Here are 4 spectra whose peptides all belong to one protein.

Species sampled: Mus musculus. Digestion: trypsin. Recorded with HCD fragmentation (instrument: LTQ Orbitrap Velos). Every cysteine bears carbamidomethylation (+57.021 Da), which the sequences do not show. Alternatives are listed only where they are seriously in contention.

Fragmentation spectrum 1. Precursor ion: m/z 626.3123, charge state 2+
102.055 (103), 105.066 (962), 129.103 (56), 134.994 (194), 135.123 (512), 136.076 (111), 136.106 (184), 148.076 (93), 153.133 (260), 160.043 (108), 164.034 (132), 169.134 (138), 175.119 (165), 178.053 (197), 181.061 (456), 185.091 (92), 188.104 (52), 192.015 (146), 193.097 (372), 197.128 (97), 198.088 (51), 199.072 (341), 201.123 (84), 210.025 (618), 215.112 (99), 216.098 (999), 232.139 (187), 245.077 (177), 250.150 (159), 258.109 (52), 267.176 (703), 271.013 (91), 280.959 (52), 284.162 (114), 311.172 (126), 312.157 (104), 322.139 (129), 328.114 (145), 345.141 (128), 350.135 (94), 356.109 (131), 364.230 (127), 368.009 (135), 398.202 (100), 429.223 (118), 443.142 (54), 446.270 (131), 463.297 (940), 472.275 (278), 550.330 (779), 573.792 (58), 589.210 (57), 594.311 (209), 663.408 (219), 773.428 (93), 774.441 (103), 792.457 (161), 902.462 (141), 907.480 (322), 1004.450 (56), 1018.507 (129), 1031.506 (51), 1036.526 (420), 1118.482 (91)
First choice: SQEDEISPVNK(+6)
Posterior probability: 0.99
Matched peaks:
b2 216.10
y4 463.30
y5 550.33
y2 267.18
y1-18 135.12
y9 1036.53
b2-17 199.07
y8 907.48
y1 153.13
y6 663.41
y1-17 136.11
internal-ED 245.08
y7 792.46
y2-17 250.15
b3-17 328.11
internal-PV-28 169.13
y4-17 446.27
y9-18 1018.51
b3 345.14
internal-PVN 311.17
internal-SPV 284.16
imm E 102.06
y7-18 774.44
internal-SPVN 398.20
internal-PV 197.13
internal-SP 185.09
internal-IS 201.12
y10-18^2 573.79
b5 589.21
b4-17 443.14
a2 188.10
internal-QE 258.11
b2-18 198.09

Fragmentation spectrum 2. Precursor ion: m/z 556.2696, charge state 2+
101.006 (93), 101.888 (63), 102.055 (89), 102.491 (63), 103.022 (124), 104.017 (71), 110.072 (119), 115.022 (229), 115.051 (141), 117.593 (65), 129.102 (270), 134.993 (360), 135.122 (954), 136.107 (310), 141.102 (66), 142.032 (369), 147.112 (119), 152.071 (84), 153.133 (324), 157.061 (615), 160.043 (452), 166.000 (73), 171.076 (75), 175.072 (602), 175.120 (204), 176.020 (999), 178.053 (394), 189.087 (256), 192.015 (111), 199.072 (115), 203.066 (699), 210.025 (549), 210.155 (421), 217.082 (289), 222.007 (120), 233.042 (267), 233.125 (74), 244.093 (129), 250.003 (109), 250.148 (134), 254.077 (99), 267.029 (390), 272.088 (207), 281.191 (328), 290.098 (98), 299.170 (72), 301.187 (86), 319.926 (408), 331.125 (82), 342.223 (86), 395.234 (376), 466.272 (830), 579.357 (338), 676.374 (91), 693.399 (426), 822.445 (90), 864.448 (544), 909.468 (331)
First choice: SDSENLANAGK(+6)
Posterior probability: 0.99
Matched peaks:
y1-18 135.12
y5 466.27
b2 203.07
a2 175.07
y7 693.40
y2 210.16
y4 395.23
y6 579.36
y9 909.47
y3 281.19
y1 153.13
y1-17 136.11
b3-18 272.09
b3 290.10
y7-17 676.37
y8 822.45
imm E 102.06
internal-SEN 331.13
internal-NLA 299.17

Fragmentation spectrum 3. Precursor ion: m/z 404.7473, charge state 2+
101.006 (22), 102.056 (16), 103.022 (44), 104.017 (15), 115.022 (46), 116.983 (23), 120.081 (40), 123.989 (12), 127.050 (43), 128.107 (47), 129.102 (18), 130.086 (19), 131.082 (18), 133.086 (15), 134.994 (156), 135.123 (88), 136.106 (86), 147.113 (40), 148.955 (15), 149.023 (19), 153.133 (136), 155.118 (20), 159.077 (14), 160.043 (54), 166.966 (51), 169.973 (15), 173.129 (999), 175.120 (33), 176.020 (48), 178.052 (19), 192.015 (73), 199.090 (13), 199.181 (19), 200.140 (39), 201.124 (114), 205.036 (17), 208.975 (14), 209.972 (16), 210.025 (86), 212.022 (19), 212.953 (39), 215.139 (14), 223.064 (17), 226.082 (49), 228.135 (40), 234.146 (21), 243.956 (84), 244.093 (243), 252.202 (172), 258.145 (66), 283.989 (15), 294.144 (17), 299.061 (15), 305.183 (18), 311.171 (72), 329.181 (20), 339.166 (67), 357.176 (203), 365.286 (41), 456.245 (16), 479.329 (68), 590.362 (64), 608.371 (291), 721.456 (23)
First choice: SLENIVK(+6)
Posterior probability: 0.99
Matched peaks:
a2 173.13
y5 608.37
internal-EN 244.09
internal-LEN 357.18
y2 252.20
y1 153.13
b2 201.12
y1-18 135.12
y1-17 136.11
y4 479.33
internal-LEN-18 339.17
y5-18 590.36
internal-EN-18 226.08
y3 365.29
internal-NI 228.14
internal-NI-28 200.14
y6 721.46
imm E 102.06
internal-ENIV 456.25

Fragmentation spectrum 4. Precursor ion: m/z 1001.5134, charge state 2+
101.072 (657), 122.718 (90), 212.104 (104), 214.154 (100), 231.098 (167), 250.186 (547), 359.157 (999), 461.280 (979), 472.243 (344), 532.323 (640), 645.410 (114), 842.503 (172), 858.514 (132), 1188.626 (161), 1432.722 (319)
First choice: TEQIVNEDSQAAALAPNPK(+6)
Posterior probability: 0.99
Matched peaks:
b3 359.16
y4 461.28
imm Q 101.07
y5 532.32
y2 250.19
b4 472.24
b2 231.10
y12 1188.63
y9 858.51
y6 645.41
internal-PN 212.10

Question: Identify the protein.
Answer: Telomere-associated protein RIF1 (Rif1, Q6PR54).